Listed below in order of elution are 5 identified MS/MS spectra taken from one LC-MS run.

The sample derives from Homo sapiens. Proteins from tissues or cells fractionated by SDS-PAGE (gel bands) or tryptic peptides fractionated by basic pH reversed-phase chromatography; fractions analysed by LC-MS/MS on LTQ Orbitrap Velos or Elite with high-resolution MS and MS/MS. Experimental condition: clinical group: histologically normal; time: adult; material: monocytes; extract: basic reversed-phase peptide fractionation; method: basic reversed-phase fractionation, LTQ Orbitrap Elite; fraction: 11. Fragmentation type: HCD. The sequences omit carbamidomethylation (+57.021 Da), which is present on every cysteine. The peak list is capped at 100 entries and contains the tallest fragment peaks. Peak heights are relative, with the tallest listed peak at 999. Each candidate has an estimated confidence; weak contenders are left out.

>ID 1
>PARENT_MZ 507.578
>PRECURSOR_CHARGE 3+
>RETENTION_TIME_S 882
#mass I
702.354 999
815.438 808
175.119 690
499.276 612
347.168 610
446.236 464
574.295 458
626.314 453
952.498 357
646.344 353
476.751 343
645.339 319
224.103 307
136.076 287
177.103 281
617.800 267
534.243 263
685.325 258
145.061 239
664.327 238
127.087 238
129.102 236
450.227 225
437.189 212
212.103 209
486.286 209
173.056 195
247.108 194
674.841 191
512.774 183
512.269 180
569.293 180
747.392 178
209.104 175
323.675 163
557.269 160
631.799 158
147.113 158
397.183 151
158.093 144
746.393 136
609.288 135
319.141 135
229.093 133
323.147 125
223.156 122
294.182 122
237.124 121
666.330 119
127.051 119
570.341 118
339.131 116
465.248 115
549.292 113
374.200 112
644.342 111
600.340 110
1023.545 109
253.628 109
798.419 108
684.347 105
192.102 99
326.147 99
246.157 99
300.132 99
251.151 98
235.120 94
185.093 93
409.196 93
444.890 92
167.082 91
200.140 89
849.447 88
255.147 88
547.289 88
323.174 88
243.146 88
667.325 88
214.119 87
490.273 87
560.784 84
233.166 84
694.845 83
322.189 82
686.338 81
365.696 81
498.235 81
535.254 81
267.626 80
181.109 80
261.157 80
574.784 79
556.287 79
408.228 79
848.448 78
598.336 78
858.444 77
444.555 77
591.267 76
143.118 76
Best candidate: N(deam)GPNNAHIQQVGDR
Estimated confidence: near certain, 99%
Modifications: deamidation on N1
Cleavages seen: 11 of 13
Peaks accounted for:
| m/z | ion |
|---|---|
| 702.354 | y(6) |
| 815.438 | y(7) |
| 175.119 | y(1) |
| 347.168 | y(3) |
| 446.236 | y(4) |
| 574.295 | y(5) |
| 626.314 | y(11)++ |
| 952.498 | y(8) |
| 476.751 | y(8)++ |
| 617.800 | y(11)-NH3++ |
| 534.243 | internal PNNAH |
| 685.325 | y(6)-NH3 |
| 145.061 | a(2) |
| 450.227 | y(12)+++ |
| 437.189 | internal NNAH |
| 212.103 | internal PN |
| 173.056 | b(2) |
| 674.841 | y(12)++ |
| 512.774 | y(9)++ isotope |
| 512.269 | y(9)++ |
| 569.293 | y(10)++ |
| 209.104 | internal AH |
| 557.269 | y(5)-NH3 |
| 397.183 | internal PNNA |
| 158.093 | y(1)-NH3 |
| 229.093 | internal NN |
| 323.147 | internal NAH |
| 223.156 | internal HI-CO |
| 666.330 | y(12)-NH3++ |
| 798.419 | y(7)-NH3 |
| 684.347 | y(6)-H2O |
| 326.147 | internal PNN |
| 300.132 | internal NNA |
| 251.151 | internal HI |
| 560.784 | y(10)-NH3++ |
| 322.189 | internal AHI |
| 181.109 | internal AH-CO |
| 556.287 | y(5)-H2O |

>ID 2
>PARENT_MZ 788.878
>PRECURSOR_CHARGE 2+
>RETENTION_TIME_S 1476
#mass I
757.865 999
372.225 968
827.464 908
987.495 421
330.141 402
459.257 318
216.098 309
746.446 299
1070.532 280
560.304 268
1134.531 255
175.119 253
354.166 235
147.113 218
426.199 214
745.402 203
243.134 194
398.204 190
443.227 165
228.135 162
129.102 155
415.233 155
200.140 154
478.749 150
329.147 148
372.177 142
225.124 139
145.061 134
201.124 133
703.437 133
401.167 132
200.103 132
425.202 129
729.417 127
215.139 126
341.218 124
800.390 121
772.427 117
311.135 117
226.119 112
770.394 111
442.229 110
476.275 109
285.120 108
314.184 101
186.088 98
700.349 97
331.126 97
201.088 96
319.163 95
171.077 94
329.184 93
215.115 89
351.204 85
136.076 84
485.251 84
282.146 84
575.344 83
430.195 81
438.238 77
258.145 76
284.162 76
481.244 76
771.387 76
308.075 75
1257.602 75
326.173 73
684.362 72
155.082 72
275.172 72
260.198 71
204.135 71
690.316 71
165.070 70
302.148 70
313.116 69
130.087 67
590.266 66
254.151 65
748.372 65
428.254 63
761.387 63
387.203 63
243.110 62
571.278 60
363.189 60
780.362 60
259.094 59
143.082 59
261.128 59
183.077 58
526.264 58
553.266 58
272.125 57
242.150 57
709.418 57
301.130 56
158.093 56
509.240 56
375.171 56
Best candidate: SGANIM(ox)CPGLTSPGAK
Estimated confidence: near certain, 99%
Modifications: oxidation on M6
Cleavages seen: 11 of 15
Peaks accounted for:
| m/z | ion |
|---|---|
| 372.225 | y(4) |
| 827.464 | y(9) |
| 987.495 | y(10) |
| 330.141 | b(4) |
| 459.257 | y(5) |
| 216.098 | b(3) |
| 1070.532 | y(11)-CH4SO |
| 560.304 | y(6) |
| 1134.531 | y(11) |
| 147.113 | y(1) |
| 426.199 | b(5)-NH3 |
| 443.227 | b(5) |
| 129.102 | y(1)-H2O |
| 415.233 | a(5) |
| 200.140 | y(2)-H2O |
| 145.061 | b(2) |
| 201.124 | y(2)-NH3 |
| 226.119 | internal PGA |
| 442.229 | y(5)-NH3 |
| 485.251 | y(10)-H2O++ |
| 258.145 | y(3)-NH3 |
| 275.172 | y(3) |
| 302.148 | a(4) |
| 313.116 | b(4)-NH3 |
| 130.087 | y(1)-NH3 |
| 590.266 | b(6) |
| 243.110 | internal GAN |
| 780.362 | precursor-NH3++ |
| 526.264 | b(6)-CH4SO |
| 375.171 | internal NIM(ox) |

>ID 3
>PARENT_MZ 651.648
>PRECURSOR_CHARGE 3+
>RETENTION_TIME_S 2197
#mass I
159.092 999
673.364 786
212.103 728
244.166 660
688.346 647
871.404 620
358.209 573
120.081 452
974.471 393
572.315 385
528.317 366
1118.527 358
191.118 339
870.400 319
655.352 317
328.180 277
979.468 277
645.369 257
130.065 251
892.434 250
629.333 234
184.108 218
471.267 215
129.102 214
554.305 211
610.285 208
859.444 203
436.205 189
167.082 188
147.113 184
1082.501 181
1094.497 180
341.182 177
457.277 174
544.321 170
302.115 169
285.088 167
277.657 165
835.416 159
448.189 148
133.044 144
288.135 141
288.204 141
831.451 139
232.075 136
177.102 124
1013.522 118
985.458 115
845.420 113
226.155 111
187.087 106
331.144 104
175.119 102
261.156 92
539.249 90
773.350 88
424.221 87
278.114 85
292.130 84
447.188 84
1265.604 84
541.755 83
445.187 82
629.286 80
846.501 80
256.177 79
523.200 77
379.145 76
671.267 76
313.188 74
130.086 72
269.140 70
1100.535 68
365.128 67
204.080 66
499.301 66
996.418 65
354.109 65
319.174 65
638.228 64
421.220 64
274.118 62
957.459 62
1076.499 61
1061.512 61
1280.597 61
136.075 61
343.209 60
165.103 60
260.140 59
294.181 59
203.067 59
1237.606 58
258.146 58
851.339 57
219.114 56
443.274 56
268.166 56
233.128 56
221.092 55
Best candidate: RVSQTTWDSGFCAVNPK
Estimated confidence: near certain, 99%
Modifications: only the fixed ones
Cleavages seen: 15 of 16
Taxon: Homo sapiens
Peaks accounted for:
| m/z | ion |
|---|---|
| 159.092 | immonium W |
| 673.364 | b(6) |
| 212.103 | internal NP |
| 244.166 | y(2) |
| 688.346 | y(6) |
| 358.209 | y(3) |
| 120.081 | b(2)-NH3++ |
| 974.471 | b(8) |
| 572.315 | b(5) |
| 528.317 | y(5) |
| 1118.527 | b(10) |
| 655.352 | b(6)-H2O |
| 328.180 | b(6)-H2O++ |
| 979.468 | y(9) |
| 645.369 | a(6) |
| 892.434 | y(8) |
| 184.108 | internal NP-CO |
| 471.267 | b(4) |
| 129.102 | y(1)-H2O |
| 554.305 | b(5)-H2O |
| 859.444 | b(7) |
| 147.113 | y(1) |
| 1094.497 | y(10) |
| 341.182 | y(3)-NH3 |
| 457.277 | y(4) |
| 544.321 | a(5) |
| 302.115 | internal WD |
| 277.657 | b(5)-H2O++ |
| 835.416 | y(7) |
| 133.044 | immonium C(cam) |
| 288.135 | internal TW |
| 831.451 | a(7) |
| 232.075 | internal CA |
| 226.155 | y(2)-H2O |
| 331.144 | internal CAV |
| 292.130 | internal SGF |
| 1265.604 | b(11) |
| 445.187 | internal CAVN |
| 256.177 | b(2) |
| 379.145 | internal FCA |
| 130.086 | y(1)-NH3 |
| 365.128 | internal GFC |
| 204.080 | internal CA-CO |
| 421.220 | b(7)-H2O++ |
| 274.118 | internal WD-CO |
| 1061.512 | b(9) |
| 343.209 | b(3) |
| 260.140 | internal TW-CO |
| 203.067 | internal DS |
| 1237.606 | a(11) |
| 443.274 | a(4) |

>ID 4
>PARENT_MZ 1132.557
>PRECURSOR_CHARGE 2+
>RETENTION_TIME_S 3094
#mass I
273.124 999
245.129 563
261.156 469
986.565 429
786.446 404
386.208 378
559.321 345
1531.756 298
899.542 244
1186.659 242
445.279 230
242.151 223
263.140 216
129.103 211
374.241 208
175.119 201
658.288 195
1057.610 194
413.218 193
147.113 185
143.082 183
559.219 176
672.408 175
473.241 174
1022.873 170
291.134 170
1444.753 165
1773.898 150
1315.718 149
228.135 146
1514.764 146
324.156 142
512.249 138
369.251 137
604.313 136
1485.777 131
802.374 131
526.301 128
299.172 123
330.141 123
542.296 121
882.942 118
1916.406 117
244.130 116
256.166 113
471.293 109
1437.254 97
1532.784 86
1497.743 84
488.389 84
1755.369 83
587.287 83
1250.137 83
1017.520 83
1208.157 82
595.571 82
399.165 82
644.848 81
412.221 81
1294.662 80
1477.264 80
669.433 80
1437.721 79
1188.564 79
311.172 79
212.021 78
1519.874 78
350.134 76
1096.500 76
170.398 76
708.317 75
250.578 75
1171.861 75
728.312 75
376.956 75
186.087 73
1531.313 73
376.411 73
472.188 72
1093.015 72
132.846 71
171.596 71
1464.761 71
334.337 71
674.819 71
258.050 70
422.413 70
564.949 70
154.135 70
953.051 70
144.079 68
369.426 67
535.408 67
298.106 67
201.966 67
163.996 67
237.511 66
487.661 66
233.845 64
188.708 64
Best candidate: (ac)-TFLSGGQSEEEASINLNAINK
Estimated confidence: near certain, 99%
Modifications: acetylation on the N-terminus
Cleavages seen: 14 of 20
Taxon: Homo sapiens
Peaks accounted for:
| m/z | ion |
|---|---|
| 273.124 | b(2)-H2O |
| 261.156 | y(2) |
| 986.565 | y(9) |
| 786.446 | y(7) |
| 386.208 | b(3)-H2O |
| 559.321 | y(5) |
| 1531.756 | y(14) |
| 899.542 | y(8) |
| 1186.659 | y(11) |
| 445.279 | y(4) |
| 263.140 | a(2) |
| 129.103 | y(1)-H2O |
| 374.241 | y(3) |
| 1057.610 | y(10) |
| 413.218 | internal NLNA |
| 147.113 | y(1) |
| 672.408 | y(6) |
| 473.241 | b(4)-H2O |
| 291.134 | b(2) |
| 1444.753 | y(13) |
| 228.135 | internal IN |
| 802.374 | b(8)-H2O |
| 299.172 | internal LNA |
| 330.141 | internal SGGQ |
| 542.296 | y(5)-NH3 |
| 244.130 | y(2)-NH3 |
| 587.287 | b(6)-H2O |
| 186.087 | internal GQ |

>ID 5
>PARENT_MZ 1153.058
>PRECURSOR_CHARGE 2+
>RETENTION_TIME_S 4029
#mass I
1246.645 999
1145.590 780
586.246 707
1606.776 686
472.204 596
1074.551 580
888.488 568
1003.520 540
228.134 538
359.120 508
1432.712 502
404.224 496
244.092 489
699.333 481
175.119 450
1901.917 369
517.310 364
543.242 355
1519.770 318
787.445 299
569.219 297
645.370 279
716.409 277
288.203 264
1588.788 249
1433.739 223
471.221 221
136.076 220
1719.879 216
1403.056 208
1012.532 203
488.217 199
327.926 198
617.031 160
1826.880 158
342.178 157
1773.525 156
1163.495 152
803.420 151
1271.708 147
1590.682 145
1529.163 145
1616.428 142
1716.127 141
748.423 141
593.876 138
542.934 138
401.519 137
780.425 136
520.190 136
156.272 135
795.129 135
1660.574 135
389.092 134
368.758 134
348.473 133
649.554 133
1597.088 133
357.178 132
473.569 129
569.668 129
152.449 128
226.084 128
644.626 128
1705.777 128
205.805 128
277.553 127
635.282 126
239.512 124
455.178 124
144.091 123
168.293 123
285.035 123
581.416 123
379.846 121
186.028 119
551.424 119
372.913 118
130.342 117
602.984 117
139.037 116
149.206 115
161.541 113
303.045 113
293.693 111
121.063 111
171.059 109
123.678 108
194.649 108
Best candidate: (carb)-ALNEDLSSWTAADTAAQITQR
Estimated confidence: near certain, 99%
Modifications: carbamylation on the N-terminus
Cleavages seen: 18 of 20
Peaks accounted for:
| m/z | ion |
|---|---|
| 1246.645 | y(12) |
| 1145.590 | y(11) |
| 586.246 | b(5) |
| 1606.776 | y(15) |
| 472.204 | internal LNED |
| 1074.551 | y(10) |
| 888.488 | y(8) |
| 1003.520 | y(9) |
| 228.134 | b(2) |
| 359.120 | internal NED |
| 1432.712 | y(13) |
| 404.224 | y(3) |
| 244.092 | internal NE |
| 699.333 | b(6) |
| 175.119 | y(1) |
| 1901.917 | b(18) |
| 517.310 | y(4) |
| 1519.770 | y(14) |
| 787.445 | y(7) |
| 569.219 | b(5)-NH3 |
| 645.370 | y(5) |
| 716.409 | y(6) |
| 1588.788 | y(15)-H2O |
| 471.221 | b(4) |
| 1719.879 | y(16) |
| 342.178 | b(3) |
| 357.178 | internal LNE |
| 226.084 | internal NE-H2O |